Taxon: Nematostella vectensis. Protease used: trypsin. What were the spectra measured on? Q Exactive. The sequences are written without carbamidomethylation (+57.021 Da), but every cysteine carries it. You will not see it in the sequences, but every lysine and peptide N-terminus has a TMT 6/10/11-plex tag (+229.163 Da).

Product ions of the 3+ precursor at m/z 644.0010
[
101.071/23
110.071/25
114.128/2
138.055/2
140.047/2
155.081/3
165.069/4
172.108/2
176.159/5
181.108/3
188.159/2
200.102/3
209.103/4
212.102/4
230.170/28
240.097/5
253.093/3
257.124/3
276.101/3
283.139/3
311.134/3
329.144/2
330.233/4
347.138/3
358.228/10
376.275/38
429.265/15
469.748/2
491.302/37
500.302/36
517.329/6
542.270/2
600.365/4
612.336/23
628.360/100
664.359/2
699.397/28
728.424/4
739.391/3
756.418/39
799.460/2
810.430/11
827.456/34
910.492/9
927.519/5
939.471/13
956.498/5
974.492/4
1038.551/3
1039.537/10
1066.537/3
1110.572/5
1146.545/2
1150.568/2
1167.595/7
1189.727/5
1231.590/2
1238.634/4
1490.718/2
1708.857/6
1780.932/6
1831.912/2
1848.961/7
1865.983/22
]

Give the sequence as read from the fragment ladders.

The precursor appears at m/z 644.0010 with charge 3+; its neutral mass is 1928.981 Da.

y series, reading in from the C-terminus, initial value water plus a proton (19.018):
y1 376.275: +357.257 = K(+229.16)
y2 491.302: +115.027 = D
y4 699.397: +208.095 = a gap consistent with A + H
y6 956.498: +257.101 = a gap consistent with A + W, or C(+57.02) + P, or E + Q
MH+ minus the last y ion: 973.49 = an unresolved gap

b ladder, read from the N-terminal end, beginning with a proton (1.007):
b1 358.228: +357.221 = Q with the terminal +229.16
b2 429.265: +71.037 = A
b3 500.302: +71.037 = A
b4 628.360: +128.058 = Q
b5 756.418: +128.058 = Q
b6 827.456: +71.038 = A
b7 974.492: +147.036 = M(+15.99)
b9 1231.590: +257.098 = a gap consistent with A + W, or C(+57.02) + P, or E + Q

Reading, N- to C-terminus: QAAQQAM[+15.9949]<257.098><208.095>DK (unresolved stretches are given as masses).

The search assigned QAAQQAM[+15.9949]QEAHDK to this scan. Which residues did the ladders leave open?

257.098 Da is QE, whose residues add up to 257.101.
208.095 Da is AH, whose residues add up to 208.096.
The whole peptide comes to 1928.978 Da, against 1928.981 measured.

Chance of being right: 0.99
Labelled peaks: 376.275 = y1, 491.302 = y2, 699.397 = y4, 956.498 = y6, 358.228 = b1, 429.265 = b2, 500.302 = b3, 628.360 = b4, 756.418 = b5, 827.456 = b6, 974.492 = b7, 1231.590 = b9, 939.471 = y6-NH3, 469.748 = y6-H2O^2, 1039.537 = y7-CH4SO, 1110.572 = y8-CH4SO, 1238.634 = y9-CH4SO, 739.391 = b5-NH3, 810.430 = b6-NH3, 910.492 = b7-CH4SO, 1038.551 = b8-CH4SO, 1167.595 = b9-CH4SO, 1490.718 = b12-CH4SO, 330.233 = a1, 600.365 = a4, 728.424 = a5, 799.460 = a6, 172.108 = AQ-CO internal, 181.108 = AH-CO internal, 200.102 = AQ internal, 209.103 = AH internal, 253.093 = HD internal, 257.124 = QQ internal, 276.101 = M[+15.9949]Q internal, 311.134 = QEA-H2O internal, 329.144 = QEA internal, 347.138 = QAM[+15.9949] internal, 101.071 = imm Q, 110.071 = imm H, 230.170 = tag ion